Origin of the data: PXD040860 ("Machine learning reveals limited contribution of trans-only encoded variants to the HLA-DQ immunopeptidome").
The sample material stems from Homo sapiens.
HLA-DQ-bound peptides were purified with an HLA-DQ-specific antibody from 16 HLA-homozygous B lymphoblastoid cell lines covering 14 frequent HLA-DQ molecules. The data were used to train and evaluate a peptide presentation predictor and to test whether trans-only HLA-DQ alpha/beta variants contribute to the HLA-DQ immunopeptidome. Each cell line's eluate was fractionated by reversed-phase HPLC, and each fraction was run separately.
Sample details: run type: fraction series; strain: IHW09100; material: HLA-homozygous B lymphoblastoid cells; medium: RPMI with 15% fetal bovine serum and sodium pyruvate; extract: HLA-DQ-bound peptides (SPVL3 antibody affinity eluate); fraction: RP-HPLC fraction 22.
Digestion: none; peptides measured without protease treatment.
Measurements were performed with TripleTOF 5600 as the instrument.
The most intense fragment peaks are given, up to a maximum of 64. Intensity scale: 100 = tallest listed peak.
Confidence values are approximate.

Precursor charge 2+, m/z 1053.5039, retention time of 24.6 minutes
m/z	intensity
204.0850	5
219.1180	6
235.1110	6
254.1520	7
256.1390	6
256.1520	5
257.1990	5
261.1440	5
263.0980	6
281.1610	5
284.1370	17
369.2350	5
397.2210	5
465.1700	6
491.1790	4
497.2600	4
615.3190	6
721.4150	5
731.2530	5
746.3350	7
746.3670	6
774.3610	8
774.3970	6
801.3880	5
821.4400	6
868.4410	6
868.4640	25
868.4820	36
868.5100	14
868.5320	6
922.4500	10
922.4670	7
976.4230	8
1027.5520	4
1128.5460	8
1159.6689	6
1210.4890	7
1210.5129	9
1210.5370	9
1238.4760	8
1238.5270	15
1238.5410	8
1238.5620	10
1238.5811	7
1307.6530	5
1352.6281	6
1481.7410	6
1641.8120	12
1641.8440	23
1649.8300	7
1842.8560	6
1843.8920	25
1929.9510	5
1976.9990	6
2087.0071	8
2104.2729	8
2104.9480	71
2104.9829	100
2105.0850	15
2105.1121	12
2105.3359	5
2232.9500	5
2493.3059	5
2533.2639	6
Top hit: FDSDAASQRMEPRAPWIE - 90%
Chemical formula: C91H136N26O30S
Calculated mass: 2104.9636 Da
Precursor mass error: +14.1 ppm
Explained intensity: 23%
Backbone bonds with an ion: 6 of 17
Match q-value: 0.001
Taxon: Homo sapiens
Peak annotations: y2 = 261.1440 | y5 = 615.3190 | y7 = 868.4640 | y9 = 1128.5460 | y14 = 1641.8120 | y14++ = 821.4400 | y16 = 1843.8920 | y16++ = 922.4500 | b2 = 263.0980 | b4 = 465.1700 | b11 = 1238.5270 | b13++ = 746.3350 | y12-H2O = 1481.7410 | a2 = 235.1110 | a11 = 1210.5129 | internal PWI = 397.2210 | internal PRAPWI = 721.4150